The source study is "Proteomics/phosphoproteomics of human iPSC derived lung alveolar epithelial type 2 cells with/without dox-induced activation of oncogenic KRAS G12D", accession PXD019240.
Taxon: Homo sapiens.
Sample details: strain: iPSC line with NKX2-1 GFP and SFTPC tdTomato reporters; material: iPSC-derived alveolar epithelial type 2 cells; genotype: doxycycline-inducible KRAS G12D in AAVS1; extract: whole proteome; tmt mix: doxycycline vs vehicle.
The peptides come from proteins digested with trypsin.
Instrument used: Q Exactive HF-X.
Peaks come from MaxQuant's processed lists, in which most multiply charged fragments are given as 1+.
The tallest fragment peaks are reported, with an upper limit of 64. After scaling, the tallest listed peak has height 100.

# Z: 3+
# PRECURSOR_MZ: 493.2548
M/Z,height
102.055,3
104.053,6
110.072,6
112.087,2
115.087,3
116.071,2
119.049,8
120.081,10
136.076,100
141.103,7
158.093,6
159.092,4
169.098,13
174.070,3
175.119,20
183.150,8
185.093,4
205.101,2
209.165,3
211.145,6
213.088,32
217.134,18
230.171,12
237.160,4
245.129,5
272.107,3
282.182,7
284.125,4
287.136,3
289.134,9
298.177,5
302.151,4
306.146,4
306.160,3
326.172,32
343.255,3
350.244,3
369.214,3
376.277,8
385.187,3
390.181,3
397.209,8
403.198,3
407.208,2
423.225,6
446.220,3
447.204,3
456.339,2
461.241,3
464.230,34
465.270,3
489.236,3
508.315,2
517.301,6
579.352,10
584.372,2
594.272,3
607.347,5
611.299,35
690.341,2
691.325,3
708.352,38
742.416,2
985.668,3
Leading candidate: APLPDLYPFGTMR (99%)
PTMs: none; Bonds covered: 9 of 12; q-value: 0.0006; Protein match: Probable ATP-dependent RNA helicase DDX17 (DDX17, Q92841); Location: 69-81; Organism: Homo sapiens; Neutral mass: 1476.743 Da; Stretches of unproven order: A1-P2, P4-L6
Interpreted peaks: 175.12 is y1 +R, 306.16 is y2 +M, 407.21 is y3 +T, 464.23 is y4 +G, 611.30 is y5 +F, 708.35 is y6 +P, 169.10 is b2 +AP, 282.18 is b3 +L, 607.35 is b6 +PDL, 158.09 is y1-NH3, 289.13 is y2-NH3, 390.18 is y3-NH3, 446.22 is y4-H2O, 447.20 is y4-NH3, 594.27 is y5-NH3, 690.34 is y6-H2O, 691.33 is y6-NH3, 141.10 is a2, 579.35 is a6, 183.15 is int PL-CO, 185.09 is int PD-CO, 211.15 is int PL, 213.09 is int PD, 217.13 is int PF-CO, 245.13 is int PF, 302.15 is int PFG, 306.15 is int FGT, 326.17 is int LPD, 403.20 is int PFGT, 423.23 is int PLPD, 489.24 is int PDLY, 104.05 is imm M, 112.09 is imm R-NH3, 120.08 is imm F, 136.08 is imm Y